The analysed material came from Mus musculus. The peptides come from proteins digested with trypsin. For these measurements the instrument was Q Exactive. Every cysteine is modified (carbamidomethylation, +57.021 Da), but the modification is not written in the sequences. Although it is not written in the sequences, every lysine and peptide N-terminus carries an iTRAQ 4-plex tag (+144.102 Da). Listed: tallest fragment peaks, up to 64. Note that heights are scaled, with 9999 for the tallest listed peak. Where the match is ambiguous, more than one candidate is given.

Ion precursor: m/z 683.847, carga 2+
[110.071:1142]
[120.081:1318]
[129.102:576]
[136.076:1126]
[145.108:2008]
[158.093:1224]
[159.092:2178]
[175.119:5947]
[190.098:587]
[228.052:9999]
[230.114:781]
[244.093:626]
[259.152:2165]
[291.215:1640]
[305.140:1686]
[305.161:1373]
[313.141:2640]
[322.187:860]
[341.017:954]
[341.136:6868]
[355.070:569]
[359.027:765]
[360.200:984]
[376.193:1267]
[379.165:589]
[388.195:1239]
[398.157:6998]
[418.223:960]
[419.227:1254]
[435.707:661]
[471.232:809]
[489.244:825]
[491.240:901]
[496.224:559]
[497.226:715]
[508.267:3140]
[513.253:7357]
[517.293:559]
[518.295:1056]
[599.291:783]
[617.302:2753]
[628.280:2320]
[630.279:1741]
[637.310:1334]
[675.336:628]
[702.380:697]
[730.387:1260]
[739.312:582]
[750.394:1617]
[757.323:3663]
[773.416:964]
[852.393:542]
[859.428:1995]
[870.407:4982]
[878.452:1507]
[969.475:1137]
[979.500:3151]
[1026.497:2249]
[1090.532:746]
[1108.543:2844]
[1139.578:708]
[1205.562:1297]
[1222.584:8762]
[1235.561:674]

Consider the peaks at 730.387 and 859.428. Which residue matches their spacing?
The gap comes to 129.041. The residue that fits is glutamate (E), residue mass 129.043.

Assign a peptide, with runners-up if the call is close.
{"NETQIEWFR": 0.99}

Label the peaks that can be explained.
F immonium 120.081 | whole tag 145.108 | y1-17 158.093 | W immonium 159.092 | y1 175.119 | b1 259.152 | y2-17 305.161 | y2 322.187 | a2 360.200 | b2 388.195 | b3-18 471.232 | b3 489.244 | y3-17 491.240 | y3 508.267 | b4-18 599.291 | b4 617.302 | y4 637.310 | parent-17^2 675.336 | b5 730.387 | y5 750.394 | b6 859.428 | y6 878.452 | y7 979.500 | y8-18 1090.532 | y8 1108.543

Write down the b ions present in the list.
b1, b2, b3, b4, b5 and b6.